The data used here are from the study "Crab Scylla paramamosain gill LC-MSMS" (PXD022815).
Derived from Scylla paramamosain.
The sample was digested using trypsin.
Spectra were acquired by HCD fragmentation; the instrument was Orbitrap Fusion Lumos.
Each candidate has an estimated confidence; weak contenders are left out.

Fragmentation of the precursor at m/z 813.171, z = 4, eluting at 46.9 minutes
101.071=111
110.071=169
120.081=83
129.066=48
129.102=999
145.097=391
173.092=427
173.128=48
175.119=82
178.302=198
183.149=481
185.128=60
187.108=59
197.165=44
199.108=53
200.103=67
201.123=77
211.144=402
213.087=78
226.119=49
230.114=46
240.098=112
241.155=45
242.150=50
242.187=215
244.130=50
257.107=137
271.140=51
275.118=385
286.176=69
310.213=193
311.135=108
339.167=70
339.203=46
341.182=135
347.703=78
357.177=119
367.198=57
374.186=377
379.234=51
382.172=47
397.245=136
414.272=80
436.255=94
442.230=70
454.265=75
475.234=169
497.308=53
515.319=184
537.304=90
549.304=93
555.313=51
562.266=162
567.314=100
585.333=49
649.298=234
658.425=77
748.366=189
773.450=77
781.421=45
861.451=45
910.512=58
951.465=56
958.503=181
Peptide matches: {"VDRLTHNDFTLKIDITNNNDHDVLATVR": "uncertain"}
Explained peaks: y1 (175.12), y6 (658.43), y7 (773.45), y8 (910.51), b5 (585.33), b8 (951.47), a2 (187.11), Imm-H (110.07), Imm-F (120.08)